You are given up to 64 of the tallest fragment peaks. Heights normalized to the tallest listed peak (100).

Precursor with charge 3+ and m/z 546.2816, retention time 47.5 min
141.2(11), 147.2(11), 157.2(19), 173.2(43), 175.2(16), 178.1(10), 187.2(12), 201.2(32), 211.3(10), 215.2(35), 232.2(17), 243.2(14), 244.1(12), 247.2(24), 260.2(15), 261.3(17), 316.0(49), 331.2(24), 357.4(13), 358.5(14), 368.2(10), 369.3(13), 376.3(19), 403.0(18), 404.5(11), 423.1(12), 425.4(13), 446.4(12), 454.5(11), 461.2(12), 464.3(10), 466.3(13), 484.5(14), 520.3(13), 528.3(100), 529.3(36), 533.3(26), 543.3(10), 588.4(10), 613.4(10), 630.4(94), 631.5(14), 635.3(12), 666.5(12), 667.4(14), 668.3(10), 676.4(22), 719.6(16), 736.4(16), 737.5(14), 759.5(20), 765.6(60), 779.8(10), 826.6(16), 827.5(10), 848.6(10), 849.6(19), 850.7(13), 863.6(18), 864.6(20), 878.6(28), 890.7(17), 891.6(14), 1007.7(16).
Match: VTGVHGDVLEPSDVGR
Estimated confidence: 99%
Modifications: none | Formula: C69H113N21O25 | Calculated monoisotopic mass: 1635.8216 Da | Cleavages seen: 11 of 15 | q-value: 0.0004 | Protein's organism: Deinococcus radiodurans | Observed mass: 1635.823 Da | Order not shown by the fragments: V1-T2, G3-V4, H5-D7
Identified fragments:
173.2 → a2
175.2 → y1
201.2 → b2
215.2 → y2-NH3
232.2 → y2
316.0 → y6^2+
331.2 → y3
357.4 → b4
446.4 → y4
533.3 → y5
613.4 → y6-NH3
630.4 → y6
631.5 → y6 M+1
666.5 → b7
759.5 → y7
765.6 → b8
878.6 → b9
1007.7 → b10

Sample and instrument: Digestion of the proteins employed trypsin. Spectra were acquired by HCD fragmentation. The fragment scans are low resolution (about ±0.5 m/z).